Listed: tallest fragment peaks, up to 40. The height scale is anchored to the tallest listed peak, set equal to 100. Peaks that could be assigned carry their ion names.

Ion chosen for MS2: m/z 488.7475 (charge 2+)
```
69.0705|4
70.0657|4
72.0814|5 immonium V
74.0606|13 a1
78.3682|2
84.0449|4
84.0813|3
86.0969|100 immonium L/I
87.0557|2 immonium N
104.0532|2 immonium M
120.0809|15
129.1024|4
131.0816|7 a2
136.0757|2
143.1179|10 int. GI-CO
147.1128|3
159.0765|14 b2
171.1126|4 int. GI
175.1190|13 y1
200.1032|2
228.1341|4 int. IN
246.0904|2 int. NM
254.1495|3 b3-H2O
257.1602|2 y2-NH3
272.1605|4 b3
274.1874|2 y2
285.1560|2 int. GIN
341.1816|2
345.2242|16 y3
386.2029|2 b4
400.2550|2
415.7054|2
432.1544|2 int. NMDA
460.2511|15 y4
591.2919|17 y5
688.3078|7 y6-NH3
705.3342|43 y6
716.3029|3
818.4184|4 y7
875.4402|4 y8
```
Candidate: TGINMDAVR
Confidence in the match: very strong
Competing matches: -
Mods: none
Elemental formula: C39H69N13O14S
Calculated monoisotopic mass: 975.4808 Da
Precursor mass error: -0.3 ppm
Intensity explained: 85%
Cleavages seen: 8 of 8
Source protein: UPF0210 protein PBR_1955 (PBR_1955, D8DWC5)
Organism: Segatella baroniae
Precursor neutral mass: 975.480 Da
Stretches of unproven order: none

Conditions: The specimen is from Segatella baroniae B14. Enzymatic digestion was performed using trypsin. Data were collected with HCD fragmentation on Q Exactive HF.